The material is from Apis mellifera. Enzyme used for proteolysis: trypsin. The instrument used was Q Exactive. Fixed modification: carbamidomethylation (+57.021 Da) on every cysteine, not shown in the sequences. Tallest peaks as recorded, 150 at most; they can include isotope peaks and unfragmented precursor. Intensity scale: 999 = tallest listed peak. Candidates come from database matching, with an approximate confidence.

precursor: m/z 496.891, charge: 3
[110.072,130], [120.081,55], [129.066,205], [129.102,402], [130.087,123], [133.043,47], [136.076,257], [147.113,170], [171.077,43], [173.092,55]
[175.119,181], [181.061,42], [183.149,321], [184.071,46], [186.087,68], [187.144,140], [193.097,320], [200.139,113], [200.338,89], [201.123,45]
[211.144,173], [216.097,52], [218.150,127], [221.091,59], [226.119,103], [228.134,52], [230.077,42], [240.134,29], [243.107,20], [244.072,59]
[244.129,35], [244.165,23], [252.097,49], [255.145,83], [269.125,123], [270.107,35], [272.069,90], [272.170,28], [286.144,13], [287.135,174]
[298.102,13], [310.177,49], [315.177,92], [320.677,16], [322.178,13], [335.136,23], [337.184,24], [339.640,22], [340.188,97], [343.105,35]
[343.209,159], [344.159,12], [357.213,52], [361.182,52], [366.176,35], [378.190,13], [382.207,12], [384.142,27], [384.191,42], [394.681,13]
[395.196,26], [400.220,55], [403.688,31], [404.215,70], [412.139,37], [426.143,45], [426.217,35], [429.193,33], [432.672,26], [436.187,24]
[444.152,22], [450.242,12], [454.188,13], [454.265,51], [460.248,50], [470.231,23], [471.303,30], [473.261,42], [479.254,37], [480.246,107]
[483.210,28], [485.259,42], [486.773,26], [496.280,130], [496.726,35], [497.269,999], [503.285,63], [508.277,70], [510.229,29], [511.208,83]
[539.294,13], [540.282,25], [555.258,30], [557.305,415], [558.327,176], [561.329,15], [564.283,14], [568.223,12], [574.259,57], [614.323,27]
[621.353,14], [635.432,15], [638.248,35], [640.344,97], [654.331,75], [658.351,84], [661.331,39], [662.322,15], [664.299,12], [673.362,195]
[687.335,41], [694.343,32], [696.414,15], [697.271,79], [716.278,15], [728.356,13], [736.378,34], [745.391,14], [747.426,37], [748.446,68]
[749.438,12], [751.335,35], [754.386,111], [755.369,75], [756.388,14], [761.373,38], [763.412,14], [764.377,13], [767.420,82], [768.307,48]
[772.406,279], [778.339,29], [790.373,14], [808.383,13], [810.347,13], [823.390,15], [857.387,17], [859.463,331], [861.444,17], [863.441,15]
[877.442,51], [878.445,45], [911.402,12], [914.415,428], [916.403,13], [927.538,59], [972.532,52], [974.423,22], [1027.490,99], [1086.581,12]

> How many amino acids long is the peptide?
Number of residues: 14.

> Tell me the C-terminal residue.
K, lysine.

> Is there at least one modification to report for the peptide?
No reportable modification.

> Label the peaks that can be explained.
H immonium: 110.07
y1-H2O: 129.10
y1-NH3: 130.09
C(cam) immonium: 133.04
y1: 147.11
y2-H2O: 200.14
y2-NH3: 201.12
y2: 218.15
b2-H2O: 272.07
y6^2: 320.68
b3-H2O: 343.11
y4: 404.22
y8^2: 429.19
b4-H2O: 444.15
y5: 503.29
y6: 640.34
y8: 857.39
y9: 914.42
y10: 1027.49

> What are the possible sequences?
- ECATLGGCHVGEAK, 0.99

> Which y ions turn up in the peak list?
y1, y2, y4, y5, y6, y8, y9 and y10.

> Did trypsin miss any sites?
No missed cleavages.

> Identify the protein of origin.
Uncharacterized protein LOC408589 isoform X1 (408589, A0A7M7TFQ8), residues 149 to 162.

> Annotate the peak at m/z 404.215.
At m/z 404.215: y4, corresponding to the last 4 residues (GEAK), charge 1+.